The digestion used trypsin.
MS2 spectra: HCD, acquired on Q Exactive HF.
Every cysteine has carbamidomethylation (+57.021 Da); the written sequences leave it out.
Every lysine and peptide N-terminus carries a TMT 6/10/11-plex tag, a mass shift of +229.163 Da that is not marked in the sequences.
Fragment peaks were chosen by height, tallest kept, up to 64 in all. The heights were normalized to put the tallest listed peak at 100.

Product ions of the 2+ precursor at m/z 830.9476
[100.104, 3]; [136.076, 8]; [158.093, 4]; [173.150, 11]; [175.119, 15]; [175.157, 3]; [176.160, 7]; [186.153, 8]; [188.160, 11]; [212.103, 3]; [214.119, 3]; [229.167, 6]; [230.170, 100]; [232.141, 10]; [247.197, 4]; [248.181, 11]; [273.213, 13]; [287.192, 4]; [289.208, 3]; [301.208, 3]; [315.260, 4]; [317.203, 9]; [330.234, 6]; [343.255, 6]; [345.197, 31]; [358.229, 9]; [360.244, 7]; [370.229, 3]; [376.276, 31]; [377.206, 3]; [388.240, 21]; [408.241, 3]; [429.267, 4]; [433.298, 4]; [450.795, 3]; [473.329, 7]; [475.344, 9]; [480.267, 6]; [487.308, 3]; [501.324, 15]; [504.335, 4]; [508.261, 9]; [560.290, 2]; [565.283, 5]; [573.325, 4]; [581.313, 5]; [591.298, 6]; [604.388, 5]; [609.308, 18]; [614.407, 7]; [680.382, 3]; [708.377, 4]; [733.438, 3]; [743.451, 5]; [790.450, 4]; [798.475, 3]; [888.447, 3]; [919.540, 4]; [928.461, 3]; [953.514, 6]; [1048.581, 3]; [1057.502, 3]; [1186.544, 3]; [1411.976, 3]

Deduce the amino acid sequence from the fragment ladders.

Neutral mass 1659.881 Da (precursor m/z 830.9476, 2+).

y fragments, read from the C-terminus, starting with one water and one proton (19.018):
y1 376.276: +357.258 = K(+229.16)
y2 475.344: +99.068 = V
y3 604.388: +129.044 = E
y ion 790.450: +186.062 = perhaps W, or A + D, or E + G (order unknown)
y ion 953.514: +163.064 = Y
MH+ exceeds the last y ion by 707.37, corresponding to an unresolved gap

b series, N-terminal end first, starting from the mass of a proton (1.007):
b1 345.197: +344.190 = D with the terminal +229.16
b2 508.261: +163.064 = Y
b3 609.308: +101.047 = T
b4 708.377: +99.069 = V
b6 928.461: +220.084 = perhaps G + Y (order unknown)
b7 1057.502: +129.041 = E
b8 1186.544: +129.042 = E
Between the last b ion and the whole peptide (MH+ - H2O): 456.33 = perhaps K(+229.16) + V (order unknown)

Given the precursor mass, the b ion at 928.461 and the y ion at 790.450 break bonds that are 57.02 apart: G

Peptide: DYTVYGEEVK | calculated mass: 1659.876 Da.

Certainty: 0.99
Assignments:
230.170 → tag ion
345.197 → b1
376.276 → y1
609.308 → b3
317.203 → a1
508.261 → b2
475.344 → y2
136.076 → Imm-Y
591.298 → b3-H2O
953.514 → y6
480.267 → a2
604.388 → y3
581.313 → a3
790.450 → y5
708.377 → b4
928.461 → b6
680.382 → a4
1186.544 → b8
1057.502 → b7
Likely co-fragmented peptide: SAIIESVGTAQK [z=2] - b2 388.240, b3 501.324, y2 504.335, b4 614.407, y5 733.438, b5 743.451, y7 919.540, y8 1048.581